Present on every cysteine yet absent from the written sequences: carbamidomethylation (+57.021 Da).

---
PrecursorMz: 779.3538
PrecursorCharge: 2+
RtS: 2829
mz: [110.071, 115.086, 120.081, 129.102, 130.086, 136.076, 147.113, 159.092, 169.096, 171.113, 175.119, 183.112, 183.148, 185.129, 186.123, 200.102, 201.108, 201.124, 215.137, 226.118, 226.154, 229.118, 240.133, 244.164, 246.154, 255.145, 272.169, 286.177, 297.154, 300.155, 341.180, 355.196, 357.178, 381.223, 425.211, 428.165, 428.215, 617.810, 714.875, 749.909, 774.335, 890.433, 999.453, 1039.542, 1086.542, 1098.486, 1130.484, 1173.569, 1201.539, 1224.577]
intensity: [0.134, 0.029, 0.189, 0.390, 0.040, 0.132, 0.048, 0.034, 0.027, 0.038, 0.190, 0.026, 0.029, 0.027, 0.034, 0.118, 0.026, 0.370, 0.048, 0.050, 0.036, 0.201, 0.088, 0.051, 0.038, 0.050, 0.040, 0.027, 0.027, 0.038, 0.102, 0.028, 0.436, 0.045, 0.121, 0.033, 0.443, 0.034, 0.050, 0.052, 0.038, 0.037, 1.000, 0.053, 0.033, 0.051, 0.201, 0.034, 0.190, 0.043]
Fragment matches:
| m/z | ion |
|---|---|
| 175.12 | y1 |
| 425.21 | y3 |
| 774.34 | y6 |
| 999.45 | y8 |
| 1130.48 | y9 |
| 1201.54 | y10 |
| 229.12 | b2 |
| 357.18 | b3 |
| 428.22 | b4 |
| 201.12 | a2 |
| 200.10 | int QA |
| 226.12 | int PQ |
| 297.15 | int PQA |
| 136.08 | immonium Y |
Peptide call: DIQAMPQAYDYSR
Probability correct: 99%
Other contenders: none in contention
Modified residues: none
Calculated mass: 1556.6929 Da
Precursor mass error: +0.1 ppm
Bond coverage: 7 of 12
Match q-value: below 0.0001
Protein's organism: Myxococcus xanthus

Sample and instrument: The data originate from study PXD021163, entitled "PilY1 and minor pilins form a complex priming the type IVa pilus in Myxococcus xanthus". Source organism: Myxococcus xanthus DK 1622. Recorded for this sample: strain: DK1622 derivative. Proteins were digested with trypsin. The experiment used Q Exactive as its mass spectrometer.